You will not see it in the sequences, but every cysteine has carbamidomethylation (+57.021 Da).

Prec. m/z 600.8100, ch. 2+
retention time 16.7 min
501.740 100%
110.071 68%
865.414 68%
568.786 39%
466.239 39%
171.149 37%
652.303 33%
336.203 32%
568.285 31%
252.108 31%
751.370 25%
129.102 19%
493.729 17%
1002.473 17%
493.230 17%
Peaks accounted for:
466.239 → y4
652.303 → y6 +AD
751.370 → y7 +V
865.414 → y8 +N
1002.473 → y9 +H
501.740 → y9²⁺
336.203 → b3 +VVH
493.230 → y9-NH3²⁺
171.149 → a2
252.108 → internal HN
110.071 → H immonium
493.729 → y9-NH3²⁺ 13C
Top candidate: VVHNVADAYGR [near certain]
Modified residues: none | Cleavages seen: 5 of 10 | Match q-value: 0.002 | Termini: one end was not made by the enzyme | Order taken from the database: A6-D7, A8-R11

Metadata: Enzyme: trypsin. The experiment used Orbitrap Astral as its mass spectrometer.